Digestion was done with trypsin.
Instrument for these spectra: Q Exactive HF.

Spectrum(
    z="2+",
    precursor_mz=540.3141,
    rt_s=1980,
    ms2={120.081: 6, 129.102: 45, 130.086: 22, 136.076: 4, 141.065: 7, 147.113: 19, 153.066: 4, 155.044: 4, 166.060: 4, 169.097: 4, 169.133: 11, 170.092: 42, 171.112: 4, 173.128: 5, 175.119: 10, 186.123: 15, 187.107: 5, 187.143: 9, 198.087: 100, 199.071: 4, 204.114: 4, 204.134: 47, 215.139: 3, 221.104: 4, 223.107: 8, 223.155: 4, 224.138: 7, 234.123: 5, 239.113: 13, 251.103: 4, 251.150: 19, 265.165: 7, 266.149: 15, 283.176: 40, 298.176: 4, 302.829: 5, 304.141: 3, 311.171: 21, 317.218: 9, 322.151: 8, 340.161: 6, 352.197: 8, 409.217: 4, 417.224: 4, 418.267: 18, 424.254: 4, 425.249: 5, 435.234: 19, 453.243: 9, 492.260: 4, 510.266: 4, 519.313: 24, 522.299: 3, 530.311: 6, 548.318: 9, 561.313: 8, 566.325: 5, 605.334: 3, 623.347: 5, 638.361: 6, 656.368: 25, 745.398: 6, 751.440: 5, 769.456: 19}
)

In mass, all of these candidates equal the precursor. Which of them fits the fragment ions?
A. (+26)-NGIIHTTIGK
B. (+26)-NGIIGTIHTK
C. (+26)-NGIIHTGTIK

A
The counts of b and y ions that match are 12 for A, 7 for B and 10 for C.

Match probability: 0.90
Explained peaks: 129.102: y1-H2O; 130.086: y1-NH3; 141.065: b1; 147.113: y1; 170.092: a2; 171.112: internal GI; 186.123: y2-H2O; 187.107: y2-NH3; 187.143: internal TI-CO; 198.087: b2; 204.134: y2; 215.139: internal TI; 221.104: internal HT-H2O; 223.155: internal IH-CO; 239.113: internal HT; 251.150: internal IH; 283.176: a3; 311.171: b3; 317.218: y3; 322.151: internal HTT-H2O; 340.161: internal HTT; 352.197: internal IHT; 418.267: y4; 424.254: b4; 453.243: internal IHTT; 519.313: y5; 561.313: b5; 638.361: y6-H2O; 656.368: y6; 745.398: b7-H2O; 751.440: y7-H2O; 769.456: y7